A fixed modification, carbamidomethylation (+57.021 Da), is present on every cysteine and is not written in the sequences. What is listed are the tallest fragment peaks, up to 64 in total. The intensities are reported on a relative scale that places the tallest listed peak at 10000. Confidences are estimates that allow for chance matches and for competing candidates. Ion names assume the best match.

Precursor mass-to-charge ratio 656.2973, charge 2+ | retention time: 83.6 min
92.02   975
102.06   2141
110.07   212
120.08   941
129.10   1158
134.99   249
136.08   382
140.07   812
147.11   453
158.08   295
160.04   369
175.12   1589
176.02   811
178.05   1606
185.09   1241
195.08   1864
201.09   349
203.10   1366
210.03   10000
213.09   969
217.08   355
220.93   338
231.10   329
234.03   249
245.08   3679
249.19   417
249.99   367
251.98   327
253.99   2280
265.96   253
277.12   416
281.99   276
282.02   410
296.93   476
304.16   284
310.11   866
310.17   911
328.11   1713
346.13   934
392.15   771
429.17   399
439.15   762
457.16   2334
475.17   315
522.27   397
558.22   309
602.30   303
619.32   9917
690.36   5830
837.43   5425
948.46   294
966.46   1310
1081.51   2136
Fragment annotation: 102.06 a1+, 120.08 F immonium, 175.12 y1+, 203.10 a2+, 213.09 b2-H2O+, 217.08 internal TD, 231.10 b2+, 245.08 internal DE, 277.12 internal EF, 304.16 y2+, 310.17 y5++, 328.11 b3-H2O+, 346.13 b3+, 392.15 internal DEF, 457.16 b4-H2O+, 475.17 b4+, 522.27 y4+, 602.30 y5-NH3+, 619.32 y5+, 690.36 y6+, 837.43 y7+, 948.46 y8-H2O+, 1081.51 y9+
Ranked matches:
1. ETDEFAPAFER [secure, 99%]
Modifications: none; Monoisotopic mass: 1310.5779 Da; Error: +1.6 ppm; Intensity explained: 59%; Backbone bonds with an ion: 8 of 10; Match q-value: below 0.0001; Precursor neutral mass: 1310.580 Da; Residues whose order the peaks leave open: E1-T2, A8-F9

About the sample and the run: Proteins were proteolysed with trypsin. Measurements were performed with Q Exactive as the instrument.